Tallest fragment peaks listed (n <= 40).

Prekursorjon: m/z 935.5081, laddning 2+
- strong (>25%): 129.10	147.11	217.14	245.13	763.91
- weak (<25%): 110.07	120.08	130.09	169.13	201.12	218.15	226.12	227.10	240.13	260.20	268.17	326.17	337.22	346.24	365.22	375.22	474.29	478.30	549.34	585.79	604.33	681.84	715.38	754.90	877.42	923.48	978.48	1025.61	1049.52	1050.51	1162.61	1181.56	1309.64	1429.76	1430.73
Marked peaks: [(129.10, "y1-H2O"), (130.09, "y1-NH3"), (147.11, "y1"), (201.12, "y2-NH3"), (217.14, "a2"), (218.15, "y2"), (245.13, "b2"), (268.17, "PGL internal"), (346.24, "y3"), (365.22, "PPGL internal"), (478.30, "PPGLL internal"), (549.34, "PPGLLA internal"), (604.33, "y5"), (715.38, "y14²⁺"), (754.90, "y15-H2O²⁺"), (763.91, "y15²⁺"), (877.42, "y8"), (978.48, "y9"), (1049.52, "y10"), (1162.61, "y11"), (1429.76, "y14")]
Likeliest peptide: LMVPPGLLATGTDEEKAK
Assignment confidence: confident, 99%
Other possibilities: none in contention
Calculated mass: 1868.9918 Da | Matched intensity: 70% | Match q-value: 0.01 | Protein match: Curved DNA-binding protein (NCU00422, U9W548) | Position in protein: 162-179 | Protein's organism: Neurospora crassa | Neutral mass: 1869.002 Da

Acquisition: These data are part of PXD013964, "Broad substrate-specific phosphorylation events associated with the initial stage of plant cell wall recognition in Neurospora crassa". The origin of the sample is Neurospora crassa. The sample: strain: FGSC 2489; genotype: wild type; medium: Vogel's salts, pre-grown on 2% sucrose; treatment: D-galacturonic acid + L-rhamnose; dose: 1 mM each; time: 2 minute. Proteolysis: trypsin. Which instrument? Q Exactive.